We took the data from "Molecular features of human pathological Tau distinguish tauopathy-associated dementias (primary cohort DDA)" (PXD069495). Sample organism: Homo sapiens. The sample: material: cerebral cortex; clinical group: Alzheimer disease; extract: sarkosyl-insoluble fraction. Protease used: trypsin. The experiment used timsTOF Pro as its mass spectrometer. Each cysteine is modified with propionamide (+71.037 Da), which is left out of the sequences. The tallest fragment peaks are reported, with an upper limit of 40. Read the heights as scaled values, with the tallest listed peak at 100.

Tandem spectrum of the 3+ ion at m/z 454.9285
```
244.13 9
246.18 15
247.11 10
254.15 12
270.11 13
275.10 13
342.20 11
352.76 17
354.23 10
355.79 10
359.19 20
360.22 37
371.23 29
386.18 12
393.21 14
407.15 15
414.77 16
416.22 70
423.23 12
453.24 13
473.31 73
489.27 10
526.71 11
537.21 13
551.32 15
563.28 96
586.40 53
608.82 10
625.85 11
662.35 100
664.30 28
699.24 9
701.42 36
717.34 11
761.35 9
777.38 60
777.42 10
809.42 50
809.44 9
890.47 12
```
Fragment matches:
  662.35 b5
  473.31 y4
  777.38 b6
  586.40 y5
  360.22 y3
  701.42 y6
  371.23 b3
  246.18 y2
  890.47 b7
  608.82 b10(2+)
Match: LKEYQDLLNVK - 0.99
Formula: C62H103N15O19 | Theoretical neutral mass: 1361.7555 Da | Precursor mass error: +6.0 ppm | Intensity explained: 43% | Bonds covered: 7 of 10 | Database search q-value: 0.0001 | Protein match: Neurofilament light polypeptide (NEFL, P07196) | Residues: 369-379